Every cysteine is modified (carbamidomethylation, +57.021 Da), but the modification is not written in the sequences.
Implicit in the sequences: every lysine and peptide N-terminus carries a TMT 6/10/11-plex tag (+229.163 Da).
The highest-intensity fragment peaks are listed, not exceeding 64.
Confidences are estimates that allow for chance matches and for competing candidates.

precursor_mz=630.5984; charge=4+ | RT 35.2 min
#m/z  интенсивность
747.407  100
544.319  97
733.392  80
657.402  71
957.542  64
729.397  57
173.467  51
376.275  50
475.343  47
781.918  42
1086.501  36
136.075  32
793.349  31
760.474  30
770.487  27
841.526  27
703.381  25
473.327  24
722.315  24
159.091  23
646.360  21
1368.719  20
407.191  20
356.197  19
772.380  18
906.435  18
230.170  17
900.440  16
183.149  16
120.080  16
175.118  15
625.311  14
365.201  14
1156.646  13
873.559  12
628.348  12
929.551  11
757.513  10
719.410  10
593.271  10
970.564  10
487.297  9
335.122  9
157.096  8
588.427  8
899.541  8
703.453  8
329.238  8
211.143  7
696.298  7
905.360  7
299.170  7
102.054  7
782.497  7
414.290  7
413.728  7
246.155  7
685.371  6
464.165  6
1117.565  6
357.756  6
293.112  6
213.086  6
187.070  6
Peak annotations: y1 +R 175.118, y2 +A 246.155, y4 +QI 487.297, y5 +G 544.319, y6 +I 657.402, y7 +L 770.487, y8 +A 841.526, y9 +E 970.564, y10 +W 1156.646, y12 +PD 1368.719, y13^2 +P 733.392, y14^2 +P 781.918, b1 +V 329.238, b4 +TDT 646.360, b5 +T 747.407, b7 +PI 957.542, b4-H2O 628.348, b5-H2O 729.397, a5 719.410, a7 929.551, internal PI-CO 183.149, internal PI 211.143, internal PD 213.086, internal IGQ 299.170, internal PPPD 407.191, internal PPPDW 593.271, internal PPDWEA 696.298, internal PPPDWE 722.315, imm E 102.054, imm W 159.091, intact tag 230.170
Candidates, best first:
* VTDTTPIPPPDWEALIGQIAR, probability 99%
Mods: only the fixed ones
Elemental formula: C112[13C]4H184N27[15N]O34
Explained intensity: 60%
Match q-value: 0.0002
Order taken from the database: T2-T4, P6-I7, P10-D11, Q18-I19

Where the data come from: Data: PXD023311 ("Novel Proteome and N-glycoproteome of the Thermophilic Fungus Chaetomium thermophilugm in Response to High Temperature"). Sample: Thermochaetoides thermophila. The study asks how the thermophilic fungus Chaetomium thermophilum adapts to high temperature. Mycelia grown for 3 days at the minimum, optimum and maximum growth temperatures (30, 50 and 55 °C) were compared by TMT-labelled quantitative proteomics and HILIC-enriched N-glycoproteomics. Experimental condition: strain: CGMCC 3.17990; material: mycelium; medium: CCM medium; time: 3 days growth; temperature: 30, 50 and 55 °C mixed in one TMT set; fraction: 10. Protease used: trypsin. Note that the data were acquired on Q Exactive Plus with HCD fragmentation.